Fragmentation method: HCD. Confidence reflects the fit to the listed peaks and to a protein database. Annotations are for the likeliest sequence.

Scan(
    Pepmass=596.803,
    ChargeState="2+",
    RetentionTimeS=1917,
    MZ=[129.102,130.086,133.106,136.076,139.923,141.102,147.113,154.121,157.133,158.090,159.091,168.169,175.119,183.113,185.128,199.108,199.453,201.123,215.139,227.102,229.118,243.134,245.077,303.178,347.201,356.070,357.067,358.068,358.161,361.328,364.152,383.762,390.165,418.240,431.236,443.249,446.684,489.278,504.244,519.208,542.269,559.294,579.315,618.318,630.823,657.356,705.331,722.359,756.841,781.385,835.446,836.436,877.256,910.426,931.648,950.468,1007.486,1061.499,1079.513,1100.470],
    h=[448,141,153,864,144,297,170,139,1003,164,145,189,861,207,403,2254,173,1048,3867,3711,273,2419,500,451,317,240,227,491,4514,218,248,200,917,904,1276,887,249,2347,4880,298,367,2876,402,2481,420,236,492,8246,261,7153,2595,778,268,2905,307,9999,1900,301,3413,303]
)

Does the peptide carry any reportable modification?
Yes, list deamidation on Q2.

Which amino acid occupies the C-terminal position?
Arginine, written R.

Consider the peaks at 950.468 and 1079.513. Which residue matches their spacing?
The gap comes to 129.045. The residue that fits is glutamine (Q) with deamidation, residue mass 129.043.

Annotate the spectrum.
{"imm. Y": 136.076, "y1-NH3": 158.090, "y1": 175.119, "int. DI-CO": 201.123, "a2": 215.139, "int. DI": 229.118, "b2": 243.134, "int. Q[+0.9840]D": 245.077, "y2": 303.178, "b3": 358.161, "y3": 431.236, "y4-NH3": 542.269, "y4": 559.294, "y5-NH3": 705.331, "y5": 722.359, "y6": 835.446, "y7": 950.468, "y8-H2O": 1061.499, "y8": 1079.513}

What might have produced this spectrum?
IQ[+0.9840]DIYQQQR 99%